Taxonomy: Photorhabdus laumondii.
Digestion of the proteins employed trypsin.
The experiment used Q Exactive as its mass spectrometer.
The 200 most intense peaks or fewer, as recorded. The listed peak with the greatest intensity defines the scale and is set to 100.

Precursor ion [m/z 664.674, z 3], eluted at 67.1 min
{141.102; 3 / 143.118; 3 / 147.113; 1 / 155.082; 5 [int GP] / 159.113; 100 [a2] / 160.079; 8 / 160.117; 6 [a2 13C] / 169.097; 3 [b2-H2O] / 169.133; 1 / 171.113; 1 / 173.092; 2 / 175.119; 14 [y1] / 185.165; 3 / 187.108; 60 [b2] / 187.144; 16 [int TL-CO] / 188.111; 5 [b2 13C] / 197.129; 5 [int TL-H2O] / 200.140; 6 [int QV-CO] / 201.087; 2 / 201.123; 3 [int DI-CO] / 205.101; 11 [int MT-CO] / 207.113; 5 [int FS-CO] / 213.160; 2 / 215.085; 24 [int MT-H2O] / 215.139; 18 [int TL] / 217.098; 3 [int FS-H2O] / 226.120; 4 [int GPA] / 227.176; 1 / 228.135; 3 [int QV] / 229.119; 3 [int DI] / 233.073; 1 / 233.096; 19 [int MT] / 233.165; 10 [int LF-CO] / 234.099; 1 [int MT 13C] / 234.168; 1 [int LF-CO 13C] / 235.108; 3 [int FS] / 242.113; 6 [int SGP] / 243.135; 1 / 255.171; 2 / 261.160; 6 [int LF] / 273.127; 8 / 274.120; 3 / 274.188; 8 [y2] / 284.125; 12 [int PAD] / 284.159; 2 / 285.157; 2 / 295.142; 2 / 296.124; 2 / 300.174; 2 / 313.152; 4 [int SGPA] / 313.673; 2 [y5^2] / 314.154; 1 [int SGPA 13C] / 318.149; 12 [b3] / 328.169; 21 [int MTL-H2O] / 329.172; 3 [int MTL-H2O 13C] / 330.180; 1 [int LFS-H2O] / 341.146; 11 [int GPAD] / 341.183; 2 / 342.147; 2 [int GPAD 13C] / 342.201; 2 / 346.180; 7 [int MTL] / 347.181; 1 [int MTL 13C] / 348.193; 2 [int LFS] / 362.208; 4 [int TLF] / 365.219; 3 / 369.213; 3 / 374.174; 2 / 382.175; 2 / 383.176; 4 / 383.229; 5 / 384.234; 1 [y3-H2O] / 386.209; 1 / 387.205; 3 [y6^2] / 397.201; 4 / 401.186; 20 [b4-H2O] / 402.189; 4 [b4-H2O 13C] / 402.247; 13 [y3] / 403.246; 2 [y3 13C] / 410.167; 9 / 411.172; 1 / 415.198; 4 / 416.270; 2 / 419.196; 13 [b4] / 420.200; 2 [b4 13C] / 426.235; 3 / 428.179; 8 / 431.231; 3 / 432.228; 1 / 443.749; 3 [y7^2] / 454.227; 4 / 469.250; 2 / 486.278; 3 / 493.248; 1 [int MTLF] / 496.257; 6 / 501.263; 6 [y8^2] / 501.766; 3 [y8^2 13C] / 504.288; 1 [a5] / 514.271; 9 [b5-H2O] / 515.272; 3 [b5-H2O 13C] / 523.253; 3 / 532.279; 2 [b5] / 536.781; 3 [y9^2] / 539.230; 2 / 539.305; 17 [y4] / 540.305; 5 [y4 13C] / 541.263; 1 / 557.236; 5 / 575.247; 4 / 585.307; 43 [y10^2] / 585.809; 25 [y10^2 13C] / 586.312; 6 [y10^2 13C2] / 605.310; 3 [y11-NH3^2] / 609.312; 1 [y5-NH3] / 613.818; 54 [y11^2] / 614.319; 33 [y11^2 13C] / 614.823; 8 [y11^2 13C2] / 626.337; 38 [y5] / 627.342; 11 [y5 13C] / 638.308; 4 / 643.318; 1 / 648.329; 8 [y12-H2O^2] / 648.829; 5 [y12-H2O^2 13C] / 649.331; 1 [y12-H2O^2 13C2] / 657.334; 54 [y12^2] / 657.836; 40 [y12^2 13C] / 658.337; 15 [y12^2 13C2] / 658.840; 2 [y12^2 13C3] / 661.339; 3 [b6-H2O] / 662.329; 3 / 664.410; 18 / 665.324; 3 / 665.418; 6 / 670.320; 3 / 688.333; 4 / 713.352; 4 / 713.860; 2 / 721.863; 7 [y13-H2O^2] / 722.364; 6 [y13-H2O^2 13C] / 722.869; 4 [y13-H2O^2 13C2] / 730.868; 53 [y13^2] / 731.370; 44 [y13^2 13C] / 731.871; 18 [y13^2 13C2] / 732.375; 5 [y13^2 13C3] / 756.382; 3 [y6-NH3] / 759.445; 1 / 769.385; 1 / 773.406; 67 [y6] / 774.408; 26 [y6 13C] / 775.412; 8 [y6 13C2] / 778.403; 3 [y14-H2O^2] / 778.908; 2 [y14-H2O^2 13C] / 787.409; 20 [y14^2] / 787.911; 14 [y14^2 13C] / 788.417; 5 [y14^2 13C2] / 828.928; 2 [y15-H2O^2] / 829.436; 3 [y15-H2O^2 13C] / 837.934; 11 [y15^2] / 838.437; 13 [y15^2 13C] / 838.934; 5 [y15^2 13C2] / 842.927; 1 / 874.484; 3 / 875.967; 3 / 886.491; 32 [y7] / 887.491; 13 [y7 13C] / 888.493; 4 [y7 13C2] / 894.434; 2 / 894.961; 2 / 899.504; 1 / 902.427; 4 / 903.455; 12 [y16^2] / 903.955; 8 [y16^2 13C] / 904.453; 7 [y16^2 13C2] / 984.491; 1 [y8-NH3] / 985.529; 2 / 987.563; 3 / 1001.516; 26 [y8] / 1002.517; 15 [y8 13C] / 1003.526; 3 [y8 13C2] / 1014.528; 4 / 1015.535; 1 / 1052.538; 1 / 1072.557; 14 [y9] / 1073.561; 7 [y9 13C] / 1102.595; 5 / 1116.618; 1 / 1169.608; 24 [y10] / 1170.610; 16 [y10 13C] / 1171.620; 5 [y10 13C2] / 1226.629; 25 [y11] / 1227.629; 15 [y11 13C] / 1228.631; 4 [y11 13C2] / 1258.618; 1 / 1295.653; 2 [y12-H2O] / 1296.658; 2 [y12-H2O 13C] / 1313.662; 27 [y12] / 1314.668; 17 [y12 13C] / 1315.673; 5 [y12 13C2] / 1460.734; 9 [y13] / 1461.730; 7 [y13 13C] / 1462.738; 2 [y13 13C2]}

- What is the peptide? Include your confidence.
  1. SVMTLFSGPADIFSHQVR (near certain, 99%)